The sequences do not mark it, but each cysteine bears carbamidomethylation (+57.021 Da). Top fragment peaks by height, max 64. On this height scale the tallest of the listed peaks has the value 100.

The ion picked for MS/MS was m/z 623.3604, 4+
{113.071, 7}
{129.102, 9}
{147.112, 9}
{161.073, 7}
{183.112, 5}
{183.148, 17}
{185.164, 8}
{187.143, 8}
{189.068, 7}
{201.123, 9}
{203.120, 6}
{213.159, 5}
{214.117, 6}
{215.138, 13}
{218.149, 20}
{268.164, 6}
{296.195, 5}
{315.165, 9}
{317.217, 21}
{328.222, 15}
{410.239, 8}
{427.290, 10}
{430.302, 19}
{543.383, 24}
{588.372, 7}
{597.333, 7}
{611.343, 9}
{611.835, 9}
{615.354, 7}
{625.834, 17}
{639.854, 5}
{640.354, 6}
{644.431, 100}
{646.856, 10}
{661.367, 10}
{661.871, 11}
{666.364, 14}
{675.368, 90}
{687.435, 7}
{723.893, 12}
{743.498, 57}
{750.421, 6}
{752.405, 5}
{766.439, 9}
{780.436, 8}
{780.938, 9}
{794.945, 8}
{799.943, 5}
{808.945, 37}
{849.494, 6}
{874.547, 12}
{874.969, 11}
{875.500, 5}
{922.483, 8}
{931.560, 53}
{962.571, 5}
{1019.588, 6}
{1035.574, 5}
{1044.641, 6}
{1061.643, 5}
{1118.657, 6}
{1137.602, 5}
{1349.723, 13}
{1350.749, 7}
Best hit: GVTLGHKVLVCGAGPIGMVTLLVAK
Match probability: 98%
Other candidates: n/a
PTMs: only the fixed ones
Formula: C112H196N30O29S2
Backbone bonds with an ion: 13 of 24
Source protein: Sorbitol dehydrogenase (SORD, Q00796)
Measured neutral mass: 2489.412 Da
Interpreted peaks:
a2: 129.102
y1: 147.112
int GM-CO: 161.073
int VL-CO: 185.164
int TL-CO: 187.143
int GM: 189.068
y2-NH3: 201.123
int VL: 213.159
int TL: 215.138
y2: 218.149
int GPI: 268.164
y3: 317.217
int TLL: 328.222
b5-H2O: 410.239
int VTLL: 427.290
y4: 430.302
y5: 543.383
b12^2+: 611.343
y6: 644.431
b13^2+: 646.856
b14-H2O^2+: 666.364
b14^2+: 675.368
b15^2+: 723.893
y7: 743.498
b16^2+: 780.436
b16^2+ iso1: 780.938
b17-H2O^2+: 799.943
b17^2+: 808.945
y9: 931.560
y10: 1044.641
b14: 1349.723

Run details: Derived from Homo sapiens. Fragmentation = HCD.